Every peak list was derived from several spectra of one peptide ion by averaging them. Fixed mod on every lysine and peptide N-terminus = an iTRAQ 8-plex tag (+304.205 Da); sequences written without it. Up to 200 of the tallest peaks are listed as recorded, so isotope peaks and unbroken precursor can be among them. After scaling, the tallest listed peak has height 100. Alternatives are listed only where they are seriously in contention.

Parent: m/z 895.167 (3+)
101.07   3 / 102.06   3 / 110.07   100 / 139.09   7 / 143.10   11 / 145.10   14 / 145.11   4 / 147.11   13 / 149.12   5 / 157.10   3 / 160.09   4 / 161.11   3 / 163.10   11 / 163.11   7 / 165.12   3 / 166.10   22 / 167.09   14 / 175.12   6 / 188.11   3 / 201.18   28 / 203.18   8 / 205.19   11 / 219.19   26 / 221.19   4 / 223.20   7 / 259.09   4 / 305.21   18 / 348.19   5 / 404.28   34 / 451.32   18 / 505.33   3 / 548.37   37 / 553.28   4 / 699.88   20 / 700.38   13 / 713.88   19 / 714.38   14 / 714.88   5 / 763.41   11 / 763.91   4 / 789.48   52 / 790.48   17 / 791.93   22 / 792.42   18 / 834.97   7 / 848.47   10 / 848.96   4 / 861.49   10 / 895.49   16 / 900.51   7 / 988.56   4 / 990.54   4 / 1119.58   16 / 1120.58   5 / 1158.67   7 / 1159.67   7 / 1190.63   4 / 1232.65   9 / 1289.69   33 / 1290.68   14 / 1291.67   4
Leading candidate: VTQLDEELGHVGLAQPGSPK 99%
Mods: only the fixed ones; Calculated monoisotopic mass: 2682.4802 Da; Share of listed intensity explained: 65%; Order not shown by the fragments: Q3-D5, A14-Q15, P16-S18
Fragment assignments:
- imm(H), 110.07
- y5, 789.48
- y2, 548.37
- b1, 404.28
- b9, 1289.69
- b12++, 791.93
- b10++, 713.88
- y1, 451.32
- whole tag, 305.21
- b12++ 13C, 792.42
- y5 13C, 790.48
- b7, 1119.58
- b10++ 13C, 714.38
- b9 13C, 1290.68
- b11++, 763.41
- b5, 861.49
- b13++, 848.47
- b8, 1232.65
- y6-NH3, 900.51
- y9 13C, 1159.67
- y9, 1158.67
- b10++ 13C2, 714.88
- b7 13C, 1120.58
- y7, 988.56
- b13++ 13C, 848.96
- b11++ 13C, 763.91
- b9 13C2, 1291.67
- b6, 990.54
- internal-EE, 259.09
- imm(E), 102.06
- imm(Q), 101.07
- b2, 505.33
- internal-VG, 157.10

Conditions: The sample is from Escherichia coli. Method used for fragmentation: HCD.